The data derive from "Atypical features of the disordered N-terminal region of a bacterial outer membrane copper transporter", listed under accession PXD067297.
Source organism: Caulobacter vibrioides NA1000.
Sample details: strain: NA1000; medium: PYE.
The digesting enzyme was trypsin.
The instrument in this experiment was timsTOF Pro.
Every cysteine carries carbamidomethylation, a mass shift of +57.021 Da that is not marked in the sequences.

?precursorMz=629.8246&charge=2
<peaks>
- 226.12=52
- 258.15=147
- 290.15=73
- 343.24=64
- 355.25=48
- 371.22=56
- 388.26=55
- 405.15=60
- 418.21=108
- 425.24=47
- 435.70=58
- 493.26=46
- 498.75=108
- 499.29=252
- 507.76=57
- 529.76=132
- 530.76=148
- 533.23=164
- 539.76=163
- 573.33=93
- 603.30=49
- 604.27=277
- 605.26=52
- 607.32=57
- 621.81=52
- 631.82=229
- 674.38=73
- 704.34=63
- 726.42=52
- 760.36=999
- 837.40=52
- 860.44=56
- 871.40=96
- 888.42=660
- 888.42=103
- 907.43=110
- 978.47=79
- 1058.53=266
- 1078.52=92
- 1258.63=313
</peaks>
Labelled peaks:
| m/z | ion |
|---|---|
| 290.15 | y2 +DR |
| 418.21 | y3 +Q |
| 533.23 | y4 +D |
| 604.27 | y5 +A |
| 760.36 | y7 +GV |
| 888.42 | y8 +Q |
| 1058.53 | y10 +GL |
| 529.76 | y10 2+ |
| 258.15 | b3 +SLG |
| 371.22 | b4 +L |
| 499.29 | b5 +Q |
| 726.42 | b8 +GVA |
| 871.40 | y8-NH3 |
| 435.70 | y8-H2O 2+ |
| 343.24 | a4 |
Peptide call: SLGLQGVADQDR - 0.99
Calculated mass: 1257.6313 Da | Error: +2.6 ppm | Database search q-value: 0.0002 | Species: Caulobacter vibrioides | Measured neutral mass: 1257.635 Da | Specificity: one end was not made by the enzyme